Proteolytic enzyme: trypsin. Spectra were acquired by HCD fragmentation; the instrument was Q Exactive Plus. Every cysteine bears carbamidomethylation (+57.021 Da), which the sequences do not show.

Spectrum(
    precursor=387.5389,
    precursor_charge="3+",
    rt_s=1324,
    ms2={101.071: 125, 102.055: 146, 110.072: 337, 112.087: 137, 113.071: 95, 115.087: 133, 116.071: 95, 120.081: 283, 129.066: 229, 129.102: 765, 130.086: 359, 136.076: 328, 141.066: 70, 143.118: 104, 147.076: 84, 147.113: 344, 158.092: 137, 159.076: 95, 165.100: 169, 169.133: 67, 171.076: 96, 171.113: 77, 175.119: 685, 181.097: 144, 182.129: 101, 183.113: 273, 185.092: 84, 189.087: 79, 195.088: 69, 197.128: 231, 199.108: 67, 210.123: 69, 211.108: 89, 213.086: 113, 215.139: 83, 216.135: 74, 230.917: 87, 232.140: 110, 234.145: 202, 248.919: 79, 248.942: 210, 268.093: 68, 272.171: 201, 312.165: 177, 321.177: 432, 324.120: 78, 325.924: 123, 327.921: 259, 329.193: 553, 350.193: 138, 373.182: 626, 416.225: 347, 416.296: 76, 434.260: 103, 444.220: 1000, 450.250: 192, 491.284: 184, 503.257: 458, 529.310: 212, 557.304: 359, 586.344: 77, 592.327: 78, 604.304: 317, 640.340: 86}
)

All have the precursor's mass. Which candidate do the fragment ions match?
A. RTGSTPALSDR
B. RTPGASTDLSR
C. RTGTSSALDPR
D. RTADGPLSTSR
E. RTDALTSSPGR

The answer is E, RTDALTSSPGR. Ion matches (b and y): 3 for A, 1 for B, 5 for C, 4 for D and 10 for E.

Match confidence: 0.99
Explained peaks: 112.087 immonium R-17, 158.092 y(1)-17, 165.100 y(3)(2+), 175.119 y(1), 232.140 y(2), 312.165 y(3)-17, 329.193 y(3), 350.193 y(7)-18(2+), 373.182 b(3), 416.225 y(4), 444.220 b(4), 503.257 y(5), 529.310 a(5), 557.304 b(5), 604.304 y(6), 640.340 b(6)-18